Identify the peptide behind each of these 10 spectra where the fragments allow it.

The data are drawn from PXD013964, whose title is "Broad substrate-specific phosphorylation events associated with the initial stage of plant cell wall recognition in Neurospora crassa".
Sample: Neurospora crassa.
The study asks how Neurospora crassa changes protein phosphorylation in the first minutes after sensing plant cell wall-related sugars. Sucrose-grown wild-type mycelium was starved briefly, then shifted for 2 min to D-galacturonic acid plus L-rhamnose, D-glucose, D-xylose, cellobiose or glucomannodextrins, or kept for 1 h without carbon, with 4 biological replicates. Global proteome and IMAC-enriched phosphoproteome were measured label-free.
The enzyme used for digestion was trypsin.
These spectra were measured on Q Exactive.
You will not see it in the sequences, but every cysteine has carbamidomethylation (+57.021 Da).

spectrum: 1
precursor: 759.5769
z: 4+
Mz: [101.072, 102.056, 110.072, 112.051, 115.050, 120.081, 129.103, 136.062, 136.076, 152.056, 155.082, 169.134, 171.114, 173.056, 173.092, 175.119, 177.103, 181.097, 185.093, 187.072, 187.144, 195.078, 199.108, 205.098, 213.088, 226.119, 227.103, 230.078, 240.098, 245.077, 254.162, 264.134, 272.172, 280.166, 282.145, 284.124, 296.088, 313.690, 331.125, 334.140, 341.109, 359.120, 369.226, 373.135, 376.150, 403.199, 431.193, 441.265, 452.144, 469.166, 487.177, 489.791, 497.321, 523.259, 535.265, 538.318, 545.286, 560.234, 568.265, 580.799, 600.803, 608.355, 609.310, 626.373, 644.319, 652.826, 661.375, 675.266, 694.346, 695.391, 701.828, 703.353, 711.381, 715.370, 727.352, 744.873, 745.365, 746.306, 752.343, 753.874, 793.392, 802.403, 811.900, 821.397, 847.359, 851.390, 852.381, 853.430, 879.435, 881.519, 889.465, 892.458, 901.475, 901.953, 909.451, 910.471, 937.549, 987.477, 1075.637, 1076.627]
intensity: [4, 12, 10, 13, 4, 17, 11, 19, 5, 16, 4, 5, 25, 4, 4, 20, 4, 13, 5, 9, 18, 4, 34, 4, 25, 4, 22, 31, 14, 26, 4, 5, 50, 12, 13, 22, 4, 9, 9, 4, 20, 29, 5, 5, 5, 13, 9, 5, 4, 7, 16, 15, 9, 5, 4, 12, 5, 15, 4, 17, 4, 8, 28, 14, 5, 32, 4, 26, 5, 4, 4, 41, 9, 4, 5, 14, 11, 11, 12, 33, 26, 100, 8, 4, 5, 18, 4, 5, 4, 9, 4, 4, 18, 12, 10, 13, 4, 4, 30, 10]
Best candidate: GGDEQPEGFEDATPTTSGPSSGHS(ph)PTRPR via the M+1 peak (85%); alternatively GGDEQPEGFEDATPTTSGPS(ph)SGHSPTRPR via the M+1 peak (10%); alternatively GGDEQPEGFEDATPTTSGPSS(ph)GHSPTRPR via the M+1 peak (5%)
Localization is not certain.
PTMs: phosphorylation on S24; Formula: C121H185N38O52P; Intensity explained: 61%
Ion assignments, taking the likeliest candidate: immonium Q = 101.072 | immonium E = 102.056 | immonium H = 110.072 | b2 = 115.050 | immonium F = 120.081 | int. GP = 155.082 | int. TP-CO = 171.114 | int. GD = 173.056 | int. AT = 173.092 | y1 = 175.119 | int. GF-CO = 177.103 | int. TP-H2O = 181.097 | int. PS = 185.093 | int. EG = 187.072 | int. TP = 199.108 | int. GF = 205.098 | int. QP = 226.119 | int. PE = 227.103 | b3 = 230.078 | int. DE = 245.077 | y2-H2O = 254.162 | y2 = 272.172 | int. PEG = 284.124 | y5(2+) = 313.690 | a4 = 331.125 | int. EGF = 334.140 | b4-H2O = 341.109 | b4 = 359.120 | int. DEQ = 373.135 | int. PEGF = 431.193 | b5-H2O = 469.166 | b5 = 487.177 | int. PEGFE = 560.234 | y11-H3PO4(2+) = 580.799 | y12-H3PO4(2+) = 609.310 | y5 = 626.373 | y13-H3PO4(2+) = 652.826 | int. PEGFED = 675.266 | y6-H3PO4 = 695.391 | y14-H3PO4(2+) = 703.353 | y14(2+) = 752.343 | y15-H3PO4(2+) = 753.874 | y16-H3PO4(2+) = 802.403 | y16(2+) = 851.390

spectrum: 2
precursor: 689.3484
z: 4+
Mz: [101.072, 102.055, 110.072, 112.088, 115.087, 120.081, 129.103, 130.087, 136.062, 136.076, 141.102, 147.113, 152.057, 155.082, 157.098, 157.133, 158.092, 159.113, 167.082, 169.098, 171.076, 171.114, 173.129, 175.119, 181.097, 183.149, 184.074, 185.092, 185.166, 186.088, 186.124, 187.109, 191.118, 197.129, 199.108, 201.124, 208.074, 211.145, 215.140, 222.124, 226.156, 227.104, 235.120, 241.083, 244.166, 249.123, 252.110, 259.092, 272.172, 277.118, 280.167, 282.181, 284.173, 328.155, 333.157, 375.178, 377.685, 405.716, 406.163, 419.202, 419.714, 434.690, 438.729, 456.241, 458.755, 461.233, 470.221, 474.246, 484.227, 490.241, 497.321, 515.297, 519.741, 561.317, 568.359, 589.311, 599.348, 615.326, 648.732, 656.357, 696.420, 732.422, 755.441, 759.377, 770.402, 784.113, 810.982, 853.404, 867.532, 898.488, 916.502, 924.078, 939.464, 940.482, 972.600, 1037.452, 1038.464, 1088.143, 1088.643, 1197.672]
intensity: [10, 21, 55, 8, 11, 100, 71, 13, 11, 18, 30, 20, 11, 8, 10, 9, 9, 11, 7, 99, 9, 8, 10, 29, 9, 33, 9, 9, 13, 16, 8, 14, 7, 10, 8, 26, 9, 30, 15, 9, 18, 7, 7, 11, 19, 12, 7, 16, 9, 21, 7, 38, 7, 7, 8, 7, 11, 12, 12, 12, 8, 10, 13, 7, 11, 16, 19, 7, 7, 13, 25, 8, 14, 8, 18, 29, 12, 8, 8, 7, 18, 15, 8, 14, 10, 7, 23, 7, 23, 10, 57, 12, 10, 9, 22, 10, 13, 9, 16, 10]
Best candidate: VPAHS(ph)PLANAFEELPALPSPHTLHK via the M+1 peak (85%); alternatively VPAHS(ph)PLAN(deam)AFEELPALPSPHTLHK (5%)
The extra dalton could be deamidation or an isotope peak.
PTMs: phosphorylation on S5; Formula: C123H190N33O37P; Intensity explained: 34%; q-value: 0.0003
Ion assignments, taking the likeliest candidate: immonium E = 102.055 | immonium H = 110.072 | immonium F = 120.081 | y1-H2O = 129.103 | y1-NH3 = 130.087 | y1 = 147.113 | b2 = 197.129 | int. PLA = 282.181 | y2 = 284.173 | int. NAF = 333.157 | int. FEE = 406.163 | int. PSPH = 419.202 | y8(2+) = 458.755 | b5-H3PO4 = 474.246 | b9(2+) = 484.227 | y9(2+) = 515.297 | b10(2+) = 519.741 | y11(2+) = 599.348 | y6 = 732.422 | b8 = 853.404 | y8-H2O = 898.488 | y8 = 916.502 | b10-H3PO4 = 940.482 | b10 = 1038.464 | y11 = 1197.672

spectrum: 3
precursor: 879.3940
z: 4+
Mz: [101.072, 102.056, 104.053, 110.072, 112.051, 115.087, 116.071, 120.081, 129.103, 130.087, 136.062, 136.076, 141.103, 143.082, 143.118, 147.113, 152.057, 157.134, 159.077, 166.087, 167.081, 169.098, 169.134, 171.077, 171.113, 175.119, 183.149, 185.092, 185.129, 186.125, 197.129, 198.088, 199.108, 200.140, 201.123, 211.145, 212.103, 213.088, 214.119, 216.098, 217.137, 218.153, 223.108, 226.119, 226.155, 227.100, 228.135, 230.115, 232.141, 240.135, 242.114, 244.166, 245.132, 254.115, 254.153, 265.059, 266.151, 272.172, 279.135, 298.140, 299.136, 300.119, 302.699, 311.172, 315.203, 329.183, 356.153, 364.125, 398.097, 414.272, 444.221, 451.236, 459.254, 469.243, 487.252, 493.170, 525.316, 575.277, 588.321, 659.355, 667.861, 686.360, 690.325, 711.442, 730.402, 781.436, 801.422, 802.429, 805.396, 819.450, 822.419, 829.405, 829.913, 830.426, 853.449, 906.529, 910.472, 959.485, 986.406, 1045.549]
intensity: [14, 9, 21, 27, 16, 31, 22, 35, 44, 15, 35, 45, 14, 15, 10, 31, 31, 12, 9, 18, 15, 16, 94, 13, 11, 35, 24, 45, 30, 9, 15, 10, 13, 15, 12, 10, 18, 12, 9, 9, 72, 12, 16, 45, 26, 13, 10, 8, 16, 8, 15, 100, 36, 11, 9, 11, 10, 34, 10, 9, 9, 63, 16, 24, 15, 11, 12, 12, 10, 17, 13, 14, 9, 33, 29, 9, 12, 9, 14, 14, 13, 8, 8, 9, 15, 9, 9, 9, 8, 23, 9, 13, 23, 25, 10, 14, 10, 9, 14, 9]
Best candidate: not identified

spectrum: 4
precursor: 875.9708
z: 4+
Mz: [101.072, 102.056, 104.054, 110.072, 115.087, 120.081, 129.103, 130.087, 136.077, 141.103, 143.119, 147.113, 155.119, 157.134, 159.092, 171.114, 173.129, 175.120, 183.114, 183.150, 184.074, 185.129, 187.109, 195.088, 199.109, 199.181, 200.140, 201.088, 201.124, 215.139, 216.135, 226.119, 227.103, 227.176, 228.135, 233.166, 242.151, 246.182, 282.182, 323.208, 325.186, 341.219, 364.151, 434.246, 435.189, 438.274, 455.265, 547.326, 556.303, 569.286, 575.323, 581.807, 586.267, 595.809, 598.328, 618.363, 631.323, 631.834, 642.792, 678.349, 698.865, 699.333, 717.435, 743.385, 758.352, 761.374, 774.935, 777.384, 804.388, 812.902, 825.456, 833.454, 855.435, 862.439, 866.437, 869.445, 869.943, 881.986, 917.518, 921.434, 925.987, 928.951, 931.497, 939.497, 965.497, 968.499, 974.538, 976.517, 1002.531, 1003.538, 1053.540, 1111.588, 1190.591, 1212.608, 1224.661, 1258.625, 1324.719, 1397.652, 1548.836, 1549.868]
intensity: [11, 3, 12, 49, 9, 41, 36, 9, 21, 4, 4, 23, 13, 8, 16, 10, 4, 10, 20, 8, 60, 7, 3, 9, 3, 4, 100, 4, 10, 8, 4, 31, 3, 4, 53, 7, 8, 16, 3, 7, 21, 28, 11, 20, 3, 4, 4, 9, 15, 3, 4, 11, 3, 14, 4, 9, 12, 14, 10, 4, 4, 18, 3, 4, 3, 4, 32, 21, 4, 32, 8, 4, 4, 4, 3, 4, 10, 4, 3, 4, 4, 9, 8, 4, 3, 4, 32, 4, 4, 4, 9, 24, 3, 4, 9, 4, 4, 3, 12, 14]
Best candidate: NLLNFGHSIGHAYEAILTPQVLHGEAVAIGMVK via the M+1 peak (99%)
PTMs: none; Formula: C159H251N43O44S; Intensity explained: 74%; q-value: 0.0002
Ion assignments: immonium Q = 101.072 | immonium E = 102.056 | immonium M = 104.054 | immonium H = 110.072 | immonium F = 120.081 | y1-H2O = 129.103 | y1-NH3 = 130.087 | immonium Y = 136.077 | int. IG-CO = 143.119 | y1 = 147.113 | int. AI-CO = 157.134 | int. IG = 171.114 | int. SI-CO = 173.129 | int. SI-H2O = 183.114 | int. AI = 185.129 | int. GH = 195.088 | int. TP = 199.109 | int. LL-CO = 199.181 | a2 = 200.140 | int. EA = 201.088 | int. SI = 201.124 | int. LT = 215.139 | int. PQ = 226.119 | int. LL = 227.176 | b2 = 228.135 | int. AVA = 242.151 | y2 = 246.182 | b3-H2O = 323.208 | int. PQV = 325.186 | b3 = 341.219 | int. AYE = 364.151 | y4 = 434.246 | int. AYEA = 435.189 | int. PQVL = 438.274 | b4 = 455.265 | y5 = 547.326 | y11(2+) = 556.303 | b11(2+) = 595.809 | y6 = 618.363 | b12(2+) = 631.323 | y7 = 717.435 | y15(2+) = 774.935 | b14(2+) = 777.384 | b15-NH3(2+) = 804.388 | b15(2+) = 812.902 | y16(2+) = 825.456 | b16(2+) = 869.445 | b16(2+) 13C = 869.943 | y17(2+) = 881.986 | y9 = 917.518 | b17(2+) = 925.987 | y10 = 974.538 | b18(2+) = 976.517 | b10 = 1053.540 | y11 = 1111.588 | b11 = 1190.591 | y12 = 1224.661 | y15 = 1548.836

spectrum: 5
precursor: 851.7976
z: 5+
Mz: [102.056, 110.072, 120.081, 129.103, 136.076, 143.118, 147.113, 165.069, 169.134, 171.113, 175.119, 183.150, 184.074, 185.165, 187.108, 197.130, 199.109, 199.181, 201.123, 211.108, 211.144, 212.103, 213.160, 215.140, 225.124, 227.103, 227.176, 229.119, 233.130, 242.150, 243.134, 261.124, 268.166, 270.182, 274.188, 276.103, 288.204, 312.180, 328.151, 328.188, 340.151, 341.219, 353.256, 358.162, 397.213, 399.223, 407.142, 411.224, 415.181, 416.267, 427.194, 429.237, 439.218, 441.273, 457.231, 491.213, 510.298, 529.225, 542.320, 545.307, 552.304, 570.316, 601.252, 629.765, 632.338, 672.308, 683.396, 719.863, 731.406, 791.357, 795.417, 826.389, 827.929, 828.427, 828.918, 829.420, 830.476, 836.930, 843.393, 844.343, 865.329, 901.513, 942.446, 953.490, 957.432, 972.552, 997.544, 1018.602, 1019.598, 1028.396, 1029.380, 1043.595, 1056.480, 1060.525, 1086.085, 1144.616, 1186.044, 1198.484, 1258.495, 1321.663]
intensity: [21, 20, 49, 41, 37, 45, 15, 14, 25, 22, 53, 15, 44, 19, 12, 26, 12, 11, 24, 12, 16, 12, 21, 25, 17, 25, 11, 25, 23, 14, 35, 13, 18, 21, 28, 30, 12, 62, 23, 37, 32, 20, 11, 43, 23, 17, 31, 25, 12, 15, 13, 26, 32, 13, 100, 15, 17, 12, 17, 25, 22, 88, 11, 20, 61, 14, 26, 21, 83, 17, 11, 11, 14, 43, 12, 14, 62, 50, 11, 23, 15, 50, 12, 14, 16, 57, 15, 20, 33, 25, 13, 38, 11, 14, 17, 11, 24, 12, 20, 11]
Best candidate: FGVHCNELEDGIEVIGIPYTELKNPTEGIYCYDDHR via the M+2 peak (80%); alternatively FGVHCNELEDGIEVIGIPYTELKN(deam)PTEGIYCYDDHR via the M+1 peak (5%)
The extra dalton could be deamidation or an isotope peak.
Ion assignments, taking the likeliest candidate: immonium E = 102.056 | immonium H = 110.072 | immonium F = 120.081 | immonium Y = 136.076 | y1 = 175.119 | y2 = 312.180 | b5 = 601.252 | b11(2+) = 629.765 | b14-H2O(2+) = 791.357 | b7 = 844.343 | y6 = 865.329 | b8 = 957.432 | y7 = 1028.396 | y19(2+) = 1186.044 | y9 = 1198.484

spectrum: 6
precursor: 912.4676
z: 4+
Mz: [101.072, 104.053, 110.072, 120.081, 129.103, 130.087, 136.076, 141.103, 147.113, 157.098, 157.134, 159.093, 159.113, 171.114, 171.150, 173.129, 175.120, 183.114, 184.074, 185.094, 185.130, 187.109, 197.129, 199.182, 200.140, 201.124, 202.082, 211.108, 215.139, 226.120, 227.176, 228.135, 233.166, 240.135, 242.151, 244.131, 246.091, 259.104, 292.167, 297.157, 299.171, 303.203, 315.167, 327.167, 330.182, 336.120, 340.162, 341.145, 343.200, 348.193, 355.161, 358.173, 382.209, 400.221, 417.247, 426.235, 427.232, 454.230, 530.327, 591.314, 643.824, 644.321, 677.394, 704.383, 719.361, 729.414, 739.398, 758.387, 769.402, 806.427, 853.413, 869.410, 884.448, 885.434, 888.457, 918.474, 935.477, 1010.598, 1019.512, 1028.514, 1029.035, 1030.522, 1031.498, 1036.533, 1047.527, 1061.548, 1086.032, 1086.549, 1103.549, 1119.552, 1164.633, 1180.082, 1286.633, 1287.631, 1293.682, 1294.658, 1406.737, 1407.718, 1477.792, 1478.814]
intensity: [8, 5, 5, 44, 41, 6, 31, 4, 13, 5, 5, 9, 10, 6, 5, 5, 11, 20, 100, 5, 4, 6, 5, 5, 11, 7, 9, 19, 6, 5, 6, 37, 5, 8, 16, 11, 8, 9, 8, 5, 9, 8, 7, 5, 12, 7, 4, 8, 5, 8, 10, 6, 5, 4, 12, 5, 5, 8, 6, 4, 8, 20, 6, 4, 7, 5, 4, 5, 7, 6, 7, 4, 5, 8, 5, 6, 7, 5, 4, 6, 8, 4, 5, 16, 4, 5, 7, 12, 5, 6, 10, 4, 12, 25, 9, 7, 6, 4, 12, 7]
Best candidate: LNSGVVYKGELQSVDGYMNIALEKTEEFINGVK via the M+2 peak (90%); alternatively LNSGVVYKGELQ(deam)SVDGYMNIALEKTEEFINGVK via the M+1 peak (10%)
The extra dalton could be deamidation or an isotope peak.
PTMs: none; Formula: C162H258N40O53S; Intensity explained: 45%; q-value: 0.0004
Ion assignments, taking the likeliest candidate: immonium Q = 101.072 | immonium M = 104.053 | immonium F = 120.081 | y1-H2O = 129.103 | y1-NH3 = 130.087 | immonium Y = 136.076 | y1 = 147.113 | a2 = 200.140 | b2-NH3 = 211.108 | int. SGV-H2O = 226.120 | b2 = 228.135 | int. SGV = 244.131 | int. NSG = 259.104 | b3-H2O = 297.157 | int. NIA = 299.171 | y3 = 303.203 | b3 = 315.167 | int. DGY = 336.120 | int. SGVV = 343.200 | b4-NH3 = 355.161 | int. NSGV = 358.173 | y4-NH3 = 400.221 | y4 = 417.247 | b5-NH3 = 454.230 | y5 = 530.327 | y6 = 677.394 | y13(2+) = 739.398 | y7 = 806.427 | y16(2+) = 918.474 | y8 = 935.477 | y9-NH3 = 1019.512 | y18(2+) = 1028.514 | b10-NH3 = 1030.522 | y9 = 1036.533 | b10 = 1047.527 | y19(2+) = 1086.032 | y10 = 1164.633 | y11 = 1293.682 | y12 = 1406.737 | y13 = 1477.792

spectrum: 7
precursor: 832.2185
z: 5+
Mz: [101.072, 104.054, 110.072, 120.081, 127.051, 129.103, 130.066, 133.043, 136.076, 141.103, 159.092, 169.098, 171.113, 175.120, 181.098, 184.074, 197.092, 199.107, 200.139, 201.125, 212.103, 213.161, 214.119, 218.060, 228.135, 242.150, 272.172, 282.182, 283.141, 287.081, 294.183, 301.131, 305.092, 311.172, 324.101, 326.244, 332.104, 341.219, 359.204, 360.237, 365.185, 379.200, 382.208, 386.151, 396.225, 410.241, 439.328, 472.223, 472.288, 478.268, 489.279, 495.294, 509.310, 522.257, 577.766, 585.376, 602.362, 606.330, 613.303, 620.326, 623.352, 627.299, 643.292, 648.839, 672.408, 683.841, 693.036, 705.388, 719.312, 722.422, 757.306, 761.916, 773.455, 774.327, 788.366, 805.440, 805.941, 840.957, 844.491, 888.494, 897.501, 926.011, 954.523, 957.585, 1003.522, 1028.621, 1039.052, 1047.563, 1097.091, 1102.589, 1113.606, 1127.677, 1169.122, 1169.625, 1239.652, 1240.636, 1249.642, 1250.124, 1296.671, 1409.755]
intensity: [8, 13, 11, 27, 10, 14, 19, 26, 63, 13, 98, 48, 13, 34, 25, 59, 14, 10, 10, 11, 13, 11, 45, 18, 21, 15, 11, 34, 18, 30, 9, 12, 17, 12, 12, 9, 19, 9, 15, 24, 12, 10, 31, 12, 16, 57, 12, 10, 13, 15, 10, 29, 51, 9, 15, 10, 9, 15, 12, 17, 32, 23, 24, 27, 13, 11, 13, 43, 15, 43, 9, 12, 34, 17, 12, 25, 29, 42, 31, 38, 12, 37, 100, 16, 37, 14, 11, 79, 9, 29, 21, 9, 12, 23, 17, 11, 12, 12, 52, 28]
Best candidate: VNPAIQVPTLCGNMYCGSVWGGLASIIGHVDSAQLEGKR via the M+2 peak (85%); alternatively VNPAIQVPTLCGN(deam)MYCGSVWGGLASIIGHVDSAQLEGKR via the M+1 peak (10%)
The extra dalton could be deamidation or an isotope peak.
PTMs: only the fixed ones; Formula: C180H288N52O55S3; Intensity explained: 76%; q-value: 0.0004
Ion assignments, taking the likeliest candidate: immonium Q = 101.072 | immonium M = 104.054 | immonium H = 110.072 | immonium C(cam) = 133.043 | immonium Y = 136.076 | int. PA-CO = 141.103 | immonium W = 159.092 | int. PA = 169.098 | int. GL = 171.113 | y1 = 175.120 | int. PT-H2O = 181.098 | b2-NH3 = 197.092 | int. PT = 199.107 | int. QV-CO = 200.139 | int. SI = 201.125 | int. NP = 212.103 | b2 = 214.119 | int. CG = 218.060 | int. QV = 228.135 | int. IQ = 242.150 | int. PAI = 282.182 | int. NPA = 283.141 | int. CGS-H2O = 287.081 | int. WGG = 301.131 | int. CGS = 305.092 | b3 = 311.172 | int. YC = 324.101 | int. CGN = 332.104 | int. IQV = 341.219 | y3 = 360.237 | b4-NH3 = 365.185 | b4 = 382.208 | int. NPAI = 396.225 | int. PAIQ = 410.241 | int. PTLC = 472.223 | b5-NH3 = 478.268 | y4 = 489.279 | b5 = 495.294 | int. PAIQV = 509.310 | y5 = 602.362 | b6-NH3 = 606.330 | y11(2+) = 620.326 | b6 = 623.352 | int. PTLCGN = 643.292 | y12(2+) = 648.839 | y13(2+) = 705.388 | b7 = 722.422 | y14(2+) = 761.916 | y15(2+) = 805.440 | y15(2+) 13C = 805.941 | y16(2+) = 840.957 | y8 = 888.494 | y17(2+) = 897.501 | y18(2+) = 926.011 | y19(2+) = 954.523 | y9 = 1003.522 | y20-NH3(2+) = 1039.052 | y20(2+) = 1047.563 | y21(2+) = 1097.091 | y10 = 1102.589 | y23(2+) = 1169.122 | y23(2+) 13C = 1169.625 | y11 = 1239.652 | y24-NH3(2+) = 1240.636 | y12 = 1296.671 | y13 = 1409.755

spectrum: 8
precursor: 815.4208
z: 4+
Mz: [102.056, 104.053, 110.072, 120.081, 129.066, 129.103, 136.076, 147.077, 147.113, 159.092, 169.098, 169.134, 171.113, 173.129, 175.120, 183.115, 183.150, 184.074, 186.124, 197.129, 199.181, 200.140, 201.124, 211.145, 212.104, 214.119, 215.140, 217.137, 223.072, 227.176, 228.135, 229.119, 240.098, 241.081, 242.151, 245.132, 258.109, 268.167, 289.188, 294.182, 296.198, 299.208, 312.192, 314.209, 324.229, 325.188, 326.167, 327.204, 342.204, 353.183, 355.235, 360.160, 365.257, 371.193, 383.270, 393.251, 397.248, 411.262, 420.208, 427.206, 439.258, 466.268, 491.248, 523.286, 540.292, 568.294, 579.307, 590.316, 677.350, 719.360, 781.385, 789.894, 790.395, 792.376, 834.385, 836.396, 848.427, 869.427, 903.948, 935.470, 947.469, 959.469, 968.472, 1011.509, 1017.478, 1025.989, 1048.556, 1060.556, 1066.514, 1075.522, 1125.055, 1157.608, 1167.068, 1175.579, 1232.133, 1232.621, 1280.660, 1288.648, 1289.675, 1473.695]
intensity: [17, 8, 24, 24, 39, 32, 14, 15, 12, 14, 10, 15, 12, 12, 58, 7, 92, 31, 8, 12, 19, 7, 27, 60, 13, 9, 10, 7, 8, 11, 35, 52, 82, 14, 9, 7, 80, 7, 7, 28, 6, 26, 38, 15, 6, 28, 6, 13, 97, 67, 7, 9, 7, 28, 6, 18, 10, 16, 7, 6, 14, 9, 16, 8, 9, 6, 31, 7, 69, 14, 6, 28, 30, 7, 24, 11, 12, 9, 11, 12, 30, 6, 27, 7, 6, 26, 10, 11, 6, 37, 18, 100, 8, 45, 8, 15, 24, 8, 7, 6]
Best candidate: EQLLGGVPLTVVDELDRPLSGFEDHLHDR via the M+2 peak (99%)
PTMs: none; Formula: C143H226N40O47; Intensity explained: 46%; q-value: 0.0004
Ion assignments: a1 = 102.056 | immonium H = 110.072 | immonium F = 120.081 | y1 = 175.120 | int. GGV = 214.119 | int. LGG = 228.135 | b2-H2O = 240.098 | b2-NH3 = 241.081 | b2 = 258.109 | int. PLT-H2O = 294.182 | int. LTV-H2O = 296.198 | int. PLT = 312.192 | int. LTV = 314.209 | int. LGGV = 327.204 | b3-H2O = 353.183 | int. QLL = 355.235 | b3 = 371.193 | int. VPLT = 411.262 | y3 = 427.206 | b4-H2O = 466.268 | b5-H2O = 523.286 | y4 = 540.292 | y5 = 677.350 | y13-NH3(2+) = 781.385 | y13(2+) = 789.894 | y13(2+) 13C = 790.395 | y6 = 792.376 | y15(2+) = 903.948 | y16-H2O(2+) = 959.469 | y16(2+) = 968.472 | y17-NH3(2+) = 1017.478 | y17(2+) = 1025.989 | y18-H2O(2+) = 1066.514 | y18(2+) = 1075.522 | y19(2+) = 1125.055 | y20-NH3(2+) = 1167.068 | y20(2+) = 1175.579 | y21(2+) = 1232.133 | y22(2+) = 1280.660

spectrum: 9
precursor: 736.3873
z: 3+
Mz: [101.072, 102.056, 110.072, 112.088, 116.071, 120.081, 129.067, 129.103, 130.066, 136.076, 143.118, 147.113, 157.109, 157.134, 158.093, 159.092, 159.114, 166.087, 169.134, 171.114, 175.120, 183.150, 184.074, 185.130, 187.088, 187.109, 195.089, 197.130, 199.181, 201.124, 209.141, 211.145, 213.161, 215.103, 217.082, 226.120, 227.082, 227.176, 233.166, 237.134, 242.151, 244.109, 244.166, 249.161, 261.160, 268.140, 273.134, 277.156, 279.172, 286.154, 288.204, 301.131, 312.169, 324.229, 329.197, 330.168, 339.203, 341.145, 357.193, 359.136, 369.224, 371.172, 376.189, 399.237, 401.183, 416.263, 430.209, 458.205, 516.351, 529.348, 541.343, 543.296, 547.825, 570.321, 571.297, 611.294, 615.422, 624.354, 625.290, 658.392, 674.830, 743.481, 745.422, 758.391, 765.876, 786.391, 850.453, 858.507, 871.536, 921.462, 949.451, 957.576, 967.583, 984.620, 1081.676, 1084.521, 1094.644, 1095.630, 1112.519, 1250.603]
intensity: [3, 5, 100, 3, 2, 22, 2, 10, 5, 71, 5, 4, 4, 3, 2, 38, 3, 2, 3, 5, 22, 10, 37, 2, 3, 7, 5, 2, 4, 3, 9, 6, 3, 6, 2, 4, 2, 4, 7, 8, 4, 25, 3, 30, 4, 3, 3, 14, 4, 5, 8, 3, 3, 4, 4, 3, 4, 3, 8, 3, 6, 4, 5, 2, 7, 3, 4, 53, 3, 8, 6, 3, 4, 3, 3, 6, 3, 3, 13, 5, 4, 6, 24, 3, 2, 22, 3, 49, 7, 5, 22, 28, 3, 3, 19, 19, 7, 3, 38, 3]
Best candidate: RQVWSEYYHVLSELLQR via the M+1 peak (99%)
PTMs: none; Formula: C101H152N28O28; Intensity explained: 57%; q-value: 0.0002
Ion assignments: immonium Q = 101.072 | immonium E = 102.056 | immonium H = 110.072 | immonium R-NH3 = 112.088 | immonium Y = 136.076 | y1-H2O = 157.109 | y1-NH3 = 158.093 | immonium W = 159.092 | y1 = 175.120 | int. LL-CO = 199.181 | int. LS = 201.124 | int. HV-CO = 209.141 | int. VL = 213.161 | int. SE = 217.082 | int. LL = 227.176 | int. HV = 237.134 | int. LQ = 242.151 | b2-NH3 = 268.140 | int. YH-CO = 273.134 | y2-NH3 = 286.154 | int. YH = 301.131 | int. LSE = 330.168 | y3-NH3 = 399.237 | y3 = 416.263 | y4 = 529.348 | y9(2+) = 547.825 | b4 = 570.321 | b9(2+) = 625.290 | y5 = 658.392 | b10(2+) = 674.830 | y6 = 745.422 | b12-H2O(2+) = 765.876 | b6 = 786.391 | y7 = 858.507 | a7 = 921.462 | b7 = 949.451 | y8 = 957.576 | a8 = 1084.521 | y9 = 1094.644 | b8 = 1112.519

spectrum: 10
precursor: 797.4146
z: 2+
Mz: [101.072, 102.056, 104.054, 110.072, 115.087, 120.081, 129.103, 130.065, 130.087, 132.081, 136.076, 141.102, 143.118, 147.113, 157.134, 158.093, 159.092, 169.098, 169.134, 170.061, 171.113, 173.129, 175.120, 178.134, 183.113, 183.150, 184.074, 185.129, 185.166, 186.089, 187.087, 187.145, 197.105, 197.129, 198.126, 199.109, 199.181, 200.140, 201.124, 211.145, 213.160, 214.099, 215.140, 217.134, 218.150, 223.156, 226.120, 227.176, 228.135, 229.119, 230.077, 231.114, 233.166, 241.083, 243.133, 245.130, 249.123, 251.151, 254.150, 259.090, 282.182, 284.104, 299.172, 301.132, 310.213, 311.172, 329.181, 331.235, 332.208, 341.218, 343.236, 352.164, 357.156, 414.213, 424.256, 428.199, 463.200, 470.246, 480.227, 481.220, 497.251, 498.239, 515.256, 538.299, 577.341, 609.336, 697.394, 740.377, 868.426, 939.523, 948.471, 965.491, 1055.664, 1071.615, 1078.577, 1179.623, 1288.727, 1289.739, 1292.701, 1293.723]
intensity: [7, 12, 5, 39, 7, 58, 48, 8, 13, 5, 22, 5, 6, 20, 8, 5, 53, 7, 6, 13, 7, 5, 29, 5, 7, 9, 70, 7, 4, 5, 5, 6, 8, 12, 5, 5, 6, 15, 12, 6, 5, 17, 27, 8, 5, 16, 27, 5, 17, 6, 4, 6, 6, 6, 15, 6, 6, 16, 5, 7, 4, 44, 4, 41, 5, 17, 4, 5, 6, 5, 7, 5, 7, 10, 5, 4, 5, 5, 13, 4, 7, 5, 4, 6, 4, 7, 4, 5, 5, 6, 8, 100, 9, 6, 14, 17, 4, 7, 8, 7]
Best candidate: WNLTLPQMASLYR via the M+1 peak (99%)
PTMs: none; Formula: C73H113N19O19S; Intensity explained: 35%; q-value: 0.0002
Ion assignments: immonium Q = 101.072 | immonium M = 104.054 | immonium Y = 136.076 | y1-NH3 = 158.093 | immonium W = 159.092 | y1 = 175.120 | b2-NH3 = 284.104 | b2 = 301.132 | int. NLT-H2O = 311.172 | int. NLT = 329.181 | b3 = 414.213 | int. PQMA = 428.199 | int. LPQM = 470.246 | b4-H2O = 497.251 | b4-NH3 = 498.239 | b4 = 515.256 | y4 = 538.299 | y5 = 609.336 | y6 = 740.377 | y7 = 868.426 | y8-NH3 = 948.471 | y8 = 965.491 | y9 = 1078.577 | y10 = 1179.623 | y11 = 1292.701